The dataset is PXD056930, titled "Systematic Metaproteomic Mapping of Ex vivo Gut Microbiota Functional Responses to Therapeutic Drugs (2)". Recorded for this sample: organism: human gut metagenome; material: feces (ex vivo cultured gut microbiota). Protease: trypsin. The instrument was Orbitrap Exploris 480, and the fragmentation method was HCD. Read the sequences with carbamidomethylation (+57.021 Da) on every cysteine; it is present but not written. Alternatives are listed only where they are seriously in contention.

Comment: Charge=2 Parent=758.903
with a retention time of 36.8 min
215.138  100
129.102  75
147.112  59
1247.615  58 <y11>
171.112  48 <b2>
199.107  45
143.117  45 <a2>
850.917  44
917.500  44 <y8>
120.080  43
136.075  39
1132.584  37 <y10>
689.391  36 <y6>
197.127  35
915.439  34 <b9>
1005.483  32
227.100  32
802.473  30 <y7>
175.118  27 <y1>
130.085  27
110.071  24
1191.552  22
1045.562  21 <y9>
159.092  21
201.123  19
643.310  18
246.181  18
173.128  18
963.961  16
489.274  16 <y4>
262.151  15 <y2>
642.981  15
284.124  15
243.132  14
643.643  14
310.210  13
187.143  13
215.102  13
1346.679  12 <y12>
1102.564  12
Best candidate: GIVDSQDLSLNISR
Posterior probability: 99%
Elemental formula: C63H109N19O24 | Monoisotopic mass: 1515.7893 Da | Cleavages seen: 11 of 13 | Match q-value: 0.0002 | Observed mass: 1515.791 Da | Order taken from the database: G1-I2, N11-I12